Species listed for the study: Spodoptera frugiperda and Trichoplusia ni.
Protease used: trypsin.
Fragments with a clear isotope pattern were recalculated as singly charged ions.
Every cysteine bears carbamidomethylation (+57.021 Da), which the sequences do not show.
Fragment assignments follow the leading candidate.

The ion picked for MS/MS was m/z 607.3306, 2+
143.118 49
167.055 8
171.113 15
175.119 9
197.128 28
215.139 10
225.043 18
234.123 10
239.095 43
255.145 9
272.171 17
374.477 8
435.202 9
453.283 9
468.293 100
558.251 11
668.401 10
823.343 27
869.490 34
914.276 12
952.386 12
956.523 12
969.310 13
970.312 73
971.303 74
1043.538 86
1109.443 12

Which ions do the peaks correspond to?
y1 (175.12) | y2 (272.17) | y4 (468.29) | y6 (668.40) | y8 (869.49) | y9 (956.52) | y10 (1043.54) | b2 (171.11) | y2-NH3 (255.15) | a2 (143.12) | internal-PV (197.13)

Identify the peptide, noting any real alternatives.
AVSSSNSIPVPR
ID confidence: almost certain, 99%